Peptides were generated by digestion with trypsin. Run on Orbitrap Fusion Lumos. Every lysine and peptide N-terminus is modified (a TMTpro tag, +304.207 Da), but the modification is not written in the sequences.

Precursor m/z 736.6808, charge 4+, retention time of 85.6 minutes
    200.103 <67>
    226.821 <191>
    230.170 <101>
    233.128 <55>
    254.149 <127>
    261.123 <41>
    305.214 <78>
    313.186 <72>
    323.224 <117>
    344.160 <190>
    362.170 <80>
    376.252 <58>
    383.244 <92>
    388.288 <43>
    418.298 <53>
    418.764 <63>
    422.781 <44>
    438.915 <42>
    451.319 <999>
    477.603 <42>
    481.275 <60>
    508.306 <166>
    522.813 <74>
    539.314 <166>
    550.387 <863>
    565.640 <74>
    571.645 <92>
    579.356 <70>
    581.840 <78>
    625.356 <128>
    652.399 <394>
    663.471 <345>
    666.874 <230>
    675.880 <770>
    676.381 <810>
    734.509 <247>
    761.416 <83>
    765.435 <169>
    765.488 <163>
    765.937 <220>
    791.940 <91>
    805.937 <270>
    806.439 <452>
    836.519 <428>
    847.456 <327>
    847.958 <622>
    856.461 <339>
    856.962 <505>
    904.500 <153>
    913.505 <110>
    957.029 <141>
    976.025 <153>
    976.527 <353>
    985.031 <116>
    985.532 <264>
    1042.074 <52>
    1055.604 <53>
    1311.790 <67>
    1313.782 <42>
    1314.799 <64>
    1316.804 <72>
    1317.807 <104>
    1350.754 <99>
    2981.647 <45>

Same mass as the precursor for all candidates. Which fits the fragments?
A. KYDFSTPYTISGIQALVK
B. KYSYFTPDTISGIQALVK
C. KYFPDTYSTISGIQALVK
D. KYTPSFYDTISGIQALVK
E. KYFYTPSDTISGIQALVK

Candidate A. Match counts for b and y ions: 12 for A, 7 for B, 7 for C, 7 for D and 7 for E.

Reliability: 0.99
Fragment ions: {"451.32": "y1", "550.39": "y2", "676.38": "b6^2+ isotope", "675.88": "b6^2+", "847.96": "b9-H2O^2+ isotope", "856.96": "b9^2+ isotope", "806.44": "b8^2+ isotope", "976.53": "b12-H2O^2+ isotope", "663.47": "y3", "856.46": "b9^2+", "847.46": "b9-H2O^2+", "805.94": "b8^2+", "985.53": "b12^2+ isotope", "734.51": "y4", "666.87": "b6-H2O^2+", "344.16": "internal TPY-H2O", "508.31": "b3^2+", "976.03": "b12-H2O^2+", "625.36": "b5^2+", "985.03": "b12^2+", "1317.81": "y10-NH3 isotope", "1350.75": "b6", "362.17": "internal TPY", "305.21": "whole tag", "581.84": "b4^2+", "313.19": "internal IQA", "1316.80": "y10-NH3", "200.10": "internal QA", "233.13": "internal PY-CO", "261.12": "internal PY"}